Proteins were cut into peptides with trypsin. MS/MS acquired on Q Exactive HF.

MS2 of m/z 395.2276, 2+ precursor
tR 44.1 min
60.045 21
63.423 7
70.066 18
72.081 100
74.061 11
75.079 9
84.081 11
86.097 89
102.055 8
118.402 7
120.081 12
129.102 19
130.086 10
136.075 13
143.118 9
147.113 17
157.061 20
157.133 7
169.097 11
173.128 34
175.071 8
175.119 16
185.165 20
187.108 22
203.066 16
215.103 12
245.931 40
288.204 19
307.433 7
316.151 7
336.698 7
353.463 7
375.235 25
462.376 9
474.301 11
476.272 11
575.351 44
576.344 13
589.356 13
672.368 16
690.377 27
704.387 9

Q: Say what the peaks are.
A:
175.119	y1
288.204	y2
375.235	y3
474.301	y4
575.351	y5
690.377	y6
215.103	b2
316.151	b3
672.368	y6-H2O
187.108	a2
60.045	immonium S
72.081	immonium V
74.061	immonium T
86.097	immonium L/I
576.344	y5 M+1

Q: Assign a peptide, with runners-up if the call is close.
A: VDTVSIR
Probability: 99%
Could also be: none in contention

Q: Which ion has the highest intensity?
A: m/z 72.081 corresponds to immonium V, i.e. the immonium ion of valine.